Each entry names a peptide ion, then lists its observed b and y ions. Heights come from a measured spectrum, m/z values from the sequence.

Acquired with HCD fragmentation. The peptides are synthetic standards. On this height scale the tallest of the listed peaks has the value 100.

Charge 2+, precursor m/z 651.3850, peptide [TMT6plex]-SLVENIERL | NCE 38
132.102 6.00 y1
288.203 52.98 y2
317.202 50.98 b1
417.246 7.00 y3
430.286 45.00 b2
529.355 60.01 b3
585.838 34.01 b8++
644.373 41.99 y5
658.397 66.99 b4
772.440 100.00 b5
872.484 28.00 y7
885.524 24.00 b6
985.568 16.00 y8
1014.567 27.00 b7

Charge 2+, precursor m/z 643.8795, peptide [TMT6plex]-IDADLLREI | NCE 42
132.102 6.00 y1
343.254 50.00 b1
417.246 8.00 y3
458.281 36.01 b2
513.811 12.00 b7++
529.318 11.00 b3
530.330 38.99 y4
643.414 97.02 y5
644.345 100.00 b4
757.429 48.00 b5
758.441 12.00 y6
829.478 35.01 y7
870.513 12.00 b6
944.505 18.99 y8

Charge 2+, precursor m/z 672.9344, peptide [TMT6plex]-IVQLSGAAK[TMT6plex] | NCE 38
343.254 100.00 b1
376.276 52.00 y1
442.323 54.98 b2
447.313 33.01 y2
518.350 11.00 y3
570.381 64.01 b3
575.371 34.01 y4
662.403 62.01 y5
683.465 27.00 b4
770.497 15.00 b5
775.488 33.01 y6
827.519 8.00 b6
898.556 13.00 b7
903.546 27.00 y7
969.593 8.00 b8
1002.615 31.01 y8

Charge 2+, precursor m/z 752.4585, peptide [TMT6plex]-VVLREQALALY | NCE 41
182.081 31.01 y1
295.165 23.00 y2
329.239 58.98 b1
413.771 24.00 b5++
428.307 60.01 b2
477.800 46.00 b6++
513.319 77.98 b7++
541.391 47.00 b3
569.861 100.00 b8++
605.379 83.01 b9++
661.922 10.00 b10++
697.492 4.00 b4
826.535 14.00 b5
954.593 13.00 b6
1025.630 22.00 b7
1076.610 7.00 y9
1138.715 18.01 b8
1175.678 12.00 y10
1209.752 12.00 b9

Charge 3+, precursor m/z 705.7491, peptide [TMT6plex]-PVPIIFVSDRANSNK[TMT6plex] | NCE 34
327.223 3.00 b1
376.276 33.01 y1
426.291 79.98 b2
459.770 79.00 y6++
490.319 8.00 y2
517.283 3.00 y7++
523.344 3.00 b3
560.799 3.00 y8++
577.351 10.00 y3
610.333 3.00 y9++
636.428 18.01 b4
677.408 18.01 b10++
683.867 10.00 y10++
691.394 18.01 y4
740.409 9.00 y11++
749.512 18.99 b5
762.431 16.00 y5
796.952 2.00 y12++
845.478 100.00 y13++
870.486 3.00 b14++
895.012 7.00 y14++
896.581 8.00 b6
995.649 4.00 b7
1197.708 6.00 b9

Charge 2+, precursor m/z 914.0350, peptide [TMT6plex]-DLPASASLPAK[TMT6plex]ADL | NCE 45
345.197 100.00 b1
458.281 20.00 b2
555.334 4.00 b3
626.371 4.00 b4
675.424 2.00 y4
685.398 2.00 y12++
713.403 5.00 b5
784.440 3.00 b6
843.514 7.00 y6
871.472 4.00 b7

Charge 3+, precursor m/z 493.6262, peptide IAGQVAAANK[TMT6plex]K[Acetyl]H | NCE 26
156.077 34.01 y1
185.128 100.00 b2
242.150 17.00 b3
326.182 4.00 y2
342.224 2.00 y3++
370.208 22.00 b4
399.245 5.00 y4++
434.764 7.00 y5++
469.277 9.00 b5
470.282 14.00 y6++
505.801 50.00 y7++
555.335 43.99 y8++
611.351 10.00 b7
619.364 5.00 y9++
647.875 100.00 y10++
683.394 66.02 y11++
797.483 4.00 y4
868.520 3.00 y5
939.557 4.00 y6
1010.594 3.00 y7